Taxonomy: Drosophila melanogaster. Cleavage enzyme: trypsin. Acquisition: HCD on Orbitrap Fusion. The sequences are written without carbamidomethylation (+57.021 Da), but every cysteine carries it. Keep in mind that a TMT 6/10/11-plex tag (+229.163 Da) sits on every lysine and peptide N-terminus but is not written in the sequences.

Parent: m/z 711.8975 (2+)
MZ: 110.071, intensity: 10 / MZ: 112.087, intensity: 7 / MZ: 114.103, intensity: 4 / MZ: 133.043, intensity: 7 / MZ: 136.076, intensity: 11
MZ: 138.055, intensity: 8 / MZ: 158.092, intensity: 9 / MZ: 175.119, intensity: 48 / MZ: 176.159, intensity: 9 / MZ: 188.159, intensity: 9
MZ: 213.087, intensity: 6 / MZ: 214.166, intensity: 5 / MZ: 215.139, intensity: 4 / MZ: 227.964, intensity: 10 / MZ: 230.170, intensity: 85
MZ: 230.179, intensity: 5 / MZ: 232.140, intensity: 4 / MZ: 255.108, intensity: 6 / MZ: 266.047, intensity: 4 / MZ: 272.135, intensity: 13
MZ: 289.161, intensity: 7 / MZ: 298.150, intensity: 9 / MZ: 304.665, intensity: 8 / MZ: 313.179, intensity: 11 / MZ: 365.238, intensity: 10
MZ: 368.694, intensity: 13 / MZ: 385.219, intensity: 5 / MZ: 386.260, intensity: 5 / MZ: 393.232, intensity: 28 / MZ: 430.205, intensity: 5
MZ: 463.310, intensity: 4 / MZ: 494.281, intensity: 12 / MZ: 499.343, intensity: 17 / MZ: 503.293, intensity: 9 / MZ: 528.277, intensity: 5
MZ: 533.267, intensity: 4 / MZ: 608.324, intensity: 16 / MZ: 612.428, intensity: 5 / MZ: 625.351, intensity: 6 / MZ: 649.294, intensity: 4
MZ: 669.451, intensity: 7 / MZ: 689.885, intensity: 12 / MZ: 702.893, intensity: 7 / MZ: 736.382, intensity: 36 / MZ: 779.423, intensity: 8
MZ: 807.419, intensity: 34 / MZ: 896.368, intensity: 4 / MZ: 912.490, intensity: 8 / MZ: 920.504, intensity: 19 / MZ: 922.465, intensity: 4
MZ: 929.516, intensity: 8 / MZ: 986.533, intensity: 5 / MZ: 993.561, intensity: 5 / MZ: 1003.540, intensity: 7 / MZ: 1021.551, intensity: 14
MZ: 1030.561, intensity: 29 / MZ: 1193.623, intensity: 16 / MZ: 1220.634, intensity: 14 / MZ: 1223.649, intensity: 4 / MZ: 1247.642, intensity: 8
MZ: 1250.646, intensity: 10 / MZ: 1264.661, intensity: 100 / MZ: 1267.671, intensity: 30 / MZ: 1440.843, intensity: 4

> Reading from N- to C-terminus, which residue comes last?
R, arginine.

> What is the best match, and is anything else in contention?
YTNQALTINR [almost certain]

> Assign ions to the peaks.
175.119 → y1
289.161 → y2
503.293 → y4
929.516 → y8
1030.561 → y9
393.232 → b1
494.281 → b2
608.324 → b3
736.382 → b4
807.419 → b5
920.504 → b6
1021.551 → b7
158.092 → y1-NH3
272.135 → y2-NH3
385.219 → y3-NH3
912.490 → y8-NH3
1003.540 → b7-H2O
365.238 → a1
779.423 → a5
993.561 → a7
702.893 → precursor-H2O^2
112.087 → Imm-R-NH3
136.076 → Imm-Y
230.170 → cleaved tag

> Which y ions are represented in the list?
y1, y2, y4, y8 and y9.

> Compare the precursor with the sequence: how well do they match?
The mass error is -1.8 ppm, as the calculated m/z is 711.8988.